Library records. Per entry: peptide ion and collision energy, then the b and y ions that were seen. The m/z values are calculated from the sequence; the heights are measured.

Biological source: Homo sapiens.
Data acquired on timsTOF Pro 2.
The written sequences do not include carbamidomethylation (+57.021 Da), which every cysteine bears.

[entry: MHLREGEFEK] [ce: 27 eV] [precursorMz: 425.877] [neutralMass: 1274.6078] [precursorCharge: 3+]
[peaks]
Peak: 269.107 / 408 = b2
Peak: 382.191 / 449 = b3
Peak: 423.224 / 228 = y3
Peak: 427.203 / 122 = b7^2
Peak: 504.261 / 567 = y8^2
Peak: 552.266 / 481 = y4
Peak: 572.791 / 999 = y9^2
Peak: 609.288 / 440 = y5
Peak: 724.356 / 465 = b6
Peak: 853.398 / 436 = b7
Peak: 894.432 / 334 = y7
Peak: 1000.467 / 245 = b8
Peak: 1007.516 / 334 = y8
$$$$

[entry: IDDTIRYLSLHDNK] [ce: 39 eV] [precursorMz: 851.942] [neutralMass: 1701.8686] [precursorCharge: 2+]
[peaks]
Peak: 261.156 / 999 = y2
Peak: 376.183 / 860 = y3
Peak: 513.242 / 860 = y4
Peak: 558.277 / 540 = b5
Peak: 713.358 / 663 = y6
Peak: 714.378 / 377 = b6
Peak: 826.442 / 909 = y7
Peak: 877.441 / 401 = b7
Peak: 1077.557 / 672 = b9
Peak: 1190.642 / 401 = b10
Peak: 1327.700 / 172 = b11
Peak: 1442.727 / 393 = b12
Peak: 1556.770 / 156 = b13
$$$$

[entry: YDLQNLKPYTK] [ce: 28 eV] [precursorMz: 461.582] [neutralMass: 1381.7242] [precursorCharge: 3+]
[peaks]
Peak: 248.160 / 565 = y2
Peak: 279.098 / 203 = b2
Peak: 411.224 / 674 = y3
Peak: 496.282 / 551 = y8^2
Peak: 508.277 / 923 = y4
Peak: 520.240 / 344 = b4
Peak: 552.824 / 490 = y9^2
Peak: 610.338 / 999 = y10^2
Peak: 634.283 / 386 = b5
Peak: 636.372 / 631 = y5
Peak: 747.367 / 226 = b6
Peak: 749.456 / 330 = y6
Peak: 863.499 / 735 = y7
Peak: 972.515 / 221 = b8
Peak: 991.557 / 490 = y8
Peak: 1104.641 / 452 = y9
$$$$

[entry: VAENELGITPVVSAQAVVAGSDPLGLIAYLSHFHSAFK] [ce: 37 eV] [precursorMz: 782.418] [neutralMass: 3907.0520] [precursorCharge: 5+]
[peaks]
Peak: 414.198 / 999 = b4
Peak: 543.241 / 250 = b5
Peak: 654.330 / 843 = y11^2
Peak: 656.325 / 450 = b6
Peak: 713.346 / 389 = b7
Peak: 736.378 / 294 = y6
Peak: 873.437 / 55 = y7
Peak: 900.993 / 560 = y16^2
Peak: 927.478 / 505 = b9
Peak: 960.469 / 311 = y8
Peak: 1002.023 / 500 = y18^2
Peak: 1066.052 / 394 = y20^2
Peak: 1115.586 / 339 = y21^2
Peak: 1200.639 / 599 = y23^2
Peak: 1420.737 / 694 = y12
Peak: 1579.833 / 389 = b16
$$$$

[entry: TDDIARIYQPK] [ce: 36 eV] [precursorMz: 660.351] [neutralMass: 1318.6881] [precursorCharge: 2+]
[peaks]
Peak: 244.166 / 465 = y2
Peak: 332.109 / 622 = b3
Peak: 372.224 / 815 = y3
Peak: 445.193 / 261 = b4
Peak: 516.230 / 225 = b5
Peak: 535.287 / 437 = y4
Peak: 648.372 / 233 = y5
Peak: 672.331 / 457 = b6
Peak: 785.415 / 341 = b7
Peak: 804.473 / 397 = y6
Peak: 875.510 / 413 = y7
Peak: 948.479 / 927 = b8
Peak: 988.594 / 201 = y8
Peak: 1076.537 / 999 = b9
Peak: 1103.621 / 217 = y9
Peak: 1173.590 / 333 = b10
$$$$

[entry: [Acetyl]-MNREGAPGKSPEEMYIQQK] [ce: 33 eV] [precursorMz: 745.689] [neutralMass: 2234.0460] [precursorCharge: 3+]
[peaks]
Peak: 403.230 / 153 = y3
Peak: 535.756 / 472 = b10^2
Peak: 583.282 / 999 = y9^2
Peak: 584.282 / 531 = b11^2
Peak: 626.798 / 459 = y10^2
Peak: 630.266 / 485 = b5
Peak: 648.804 / 540 = b12^2
Peak: 679.377 / 119 = y5
Peak: 701.304 / 366 = b6
Peak: 767.882 / 47 = y13^2
Peak: 810.418 / 353 = y6
Peak: 855.378 / 370 = b8
Peak: 860.377 / 272 = b15^2
Peak: 939.460 / 404 = y7
Peak: 980.948 / 361 = b17^2
Peak: 983.473 / 298 = b9
Peak: 1068.503 / 140 = y8
Peak: 1070.505 / 289 = b10
Peak: 1165.556 / 353 = y9
Peak: 1167.557 / 289 = b11
Peak: 1252.588 / 374 = y10
$$$$

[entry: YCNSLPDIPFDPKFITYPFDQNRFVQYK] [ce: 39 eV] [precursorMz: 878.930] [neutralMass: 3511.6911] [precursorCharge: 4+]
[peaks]
Peak: 310.176 / 618 = y2
Peak: 324.101 / 763 = b2
Peak: 438.144 / 636 = b3
Peak: 525.176 / 472 = b4
Peak: 638.260 / 772 = b5
Peak: 721.365 / 999 = y11^2
Peak: 802.896 / 826 = y12^2
Peak: 850.340 / 781 = b7
Peak: 963.424 / 709 = b8
Peak: 983.497 / 926 = y15^2
Peak: 1036.495 / 636 = b17^2
Peak: 1096.070 / 981 = y17^2
Peak: 1227.118 / 945 = y19^2
Peak: 1275.644 / 899 = y20^2
Peak: 1332.187 / 472 = y21^2
Peak: 1344.670 / 372 = y10
Peak: 1438.226 / 500 = y23^2
$$$$

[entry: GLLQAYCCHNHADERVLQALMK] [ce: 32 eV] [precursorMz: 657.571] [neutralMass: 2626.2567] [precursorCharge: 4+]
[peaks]
Peak: 483.293 / 650 = b5
Peak: 544.318 / 932 = y9^2
Peak: 601.832 / 858 = y10^2
Peak: 705.880 / 677 = y12^2
Peak: 762.901 / 999 = y13^2
Peak: 835.346 / 892 = b14^2
Peak: 911.446 / 282 = y15^2
Peak: 913.396 / 530 = b15^2
Peak: 1072.993 / 718 = y17^2
Peak: 1108.511 / 758 = y18^2
Peak: 1175.563 / 577 = b20^2
$$$$

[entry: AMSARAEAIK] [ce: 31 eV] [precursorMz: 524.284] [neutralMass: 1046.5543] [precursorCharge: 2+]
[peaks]
Peak: 203.085 / 374 = b2
Peak: 260.197 / 251 = y2
Peak: 331.234 / 441 = y3
Peak: 460.277 / 519 = y4
Peak: 588.292 / 254 = b6
Peak: 717.335 / 353 = b7
Peak: 758.452 / 395 = y7
Peak: 788.372 / 999 = b8
Peak: 845.484 / 808 = y8
Peak: 901.456 / 671 = b9
$$$$

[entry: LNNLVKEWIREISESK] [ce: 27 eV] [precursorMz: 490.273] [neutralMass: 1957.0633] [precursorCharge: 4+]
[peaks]
Peak: 342.177 / 637 = b3
Peak: 450.219 / 414 = y4
Peak: 574.309 / 999 = y9^2
Peak: 638.830 / 528 = y10^2
Peak: 698.391 / 471 = b11^2
Peak: 702.878 / 554 = y11^2
Peak: 752.412 / 404 = y12^2
Peak: 1404.748 / 274 = y11
$$$$